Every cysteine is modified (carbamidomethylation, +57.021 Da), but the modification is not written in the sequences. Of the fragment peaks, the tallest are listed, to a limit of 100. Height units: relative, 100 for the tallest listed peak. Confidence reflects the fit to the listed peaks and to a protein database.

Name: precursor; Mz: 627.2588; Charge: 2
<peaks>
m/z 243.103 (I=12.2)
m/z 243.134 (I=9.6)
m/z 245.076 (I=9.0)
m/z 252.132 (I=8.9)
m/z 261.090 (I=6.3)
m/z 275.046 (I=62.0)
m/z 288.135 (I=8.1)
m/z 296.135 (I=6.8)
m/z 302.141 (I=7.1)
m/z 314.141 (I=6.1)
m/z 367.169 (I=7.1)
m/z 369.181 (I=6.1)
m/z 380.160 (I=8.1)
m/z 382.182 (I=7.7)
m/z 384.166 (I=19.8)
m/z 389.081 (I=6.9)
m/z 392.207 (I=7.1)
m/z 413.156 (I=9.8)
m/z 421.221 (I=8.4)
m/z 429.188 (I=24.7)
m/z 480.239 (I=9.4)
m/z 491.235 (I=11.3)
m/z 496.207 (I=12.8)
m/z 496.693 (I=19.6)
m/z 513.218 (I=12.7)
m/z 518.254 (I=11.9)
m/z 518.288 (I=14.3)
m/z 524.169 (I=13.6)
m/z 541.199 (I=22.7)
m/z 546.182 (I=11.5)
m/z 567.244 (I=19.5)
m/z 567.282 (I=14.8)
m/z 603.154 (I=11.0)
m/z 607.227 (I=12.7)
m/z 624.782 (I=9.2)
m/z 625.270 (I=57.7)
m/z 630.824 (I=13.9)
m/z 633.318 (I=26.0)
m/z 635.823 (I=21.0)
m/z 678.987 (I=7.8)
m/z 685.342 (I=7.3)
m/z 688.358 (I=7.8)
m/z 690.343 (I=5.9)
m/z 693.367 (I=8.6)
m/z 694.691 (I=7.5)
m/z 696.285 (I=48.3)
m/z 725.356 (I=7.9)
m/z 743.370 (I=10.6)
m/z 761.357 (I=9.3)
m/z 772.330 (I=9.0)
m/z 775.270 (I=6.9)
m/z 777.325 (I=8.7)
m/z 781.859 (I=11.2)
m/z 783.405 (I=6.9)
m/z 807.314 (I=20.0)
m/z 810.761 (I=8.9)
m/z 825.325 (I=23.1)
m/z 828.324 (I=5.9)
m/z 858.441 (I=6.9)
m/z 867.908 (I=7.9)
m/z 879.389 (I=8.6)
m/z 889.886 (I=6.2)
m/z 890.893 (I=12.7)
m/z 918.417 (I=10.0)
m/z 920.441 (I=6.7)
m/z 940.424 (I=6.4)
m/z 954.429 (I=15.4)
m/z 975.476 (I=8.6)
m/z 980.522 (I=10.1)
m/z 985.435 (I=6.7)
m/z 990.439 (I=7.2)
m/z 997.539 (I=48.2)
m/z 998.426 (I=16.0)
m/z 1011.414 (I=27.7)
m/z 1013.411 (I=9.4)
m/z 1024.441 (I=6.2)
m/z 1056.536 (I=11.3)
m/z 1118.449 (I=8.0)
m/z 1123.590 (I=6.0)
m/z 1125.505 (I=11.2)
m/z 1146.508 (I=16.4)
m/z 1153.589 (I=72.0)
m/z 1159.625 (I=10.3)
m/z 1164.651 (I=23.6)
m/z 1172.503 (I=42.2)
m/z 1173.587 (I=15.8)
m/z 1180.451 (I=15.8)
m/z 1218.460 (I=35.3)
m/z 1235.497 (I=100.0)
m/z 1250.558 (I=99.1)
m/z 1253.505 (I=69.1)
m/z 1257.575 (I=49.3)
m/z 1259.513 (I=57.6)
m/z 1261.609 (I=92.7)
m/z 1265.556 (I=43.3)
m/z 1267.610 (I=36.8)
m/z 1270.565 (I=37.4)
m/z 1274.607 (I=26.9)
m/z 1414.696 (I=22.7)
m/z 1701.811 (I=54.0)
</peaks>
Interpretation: QNWEEADSM[Oxidation]K
Match probability: 90%
Alternatives: none
Molecular formula: C51H76N14O21S | Calculated monoisotopic mass: 1252.5030 Da | Precursor mass error: +0.0 ppm | Cleavages seen: 5 of 9 | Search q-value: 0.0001 | Source protein: TNF receptor-associated factor 3 (Traf3, Q60803) | Residues: 341-350 | Precursor neutral mass: 1252.503 Da
Peak annotations: prec = 1253.505, y(6) = 696.285, y(8) = 1011.414, b(3) = 429.188, y(7) = 825.325, b(4)-17 = 541.199, y(7)-18 = 807.314, y(5) = 567.244, y(4) = 496.207

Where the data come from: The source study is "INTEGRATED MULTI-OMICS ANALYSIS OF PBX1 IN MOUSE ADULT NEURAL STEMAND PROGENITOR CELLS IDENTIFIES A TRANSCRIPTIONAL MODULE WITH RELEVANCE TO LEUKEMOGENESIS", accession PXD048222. The sample originates from Mus musculus. Digestion protease: trypsin. The measurements were made on timsTOF Pro 2. The peak lists were processed by MaxQuant, which moves fragments of known charge to their 1+ m/z.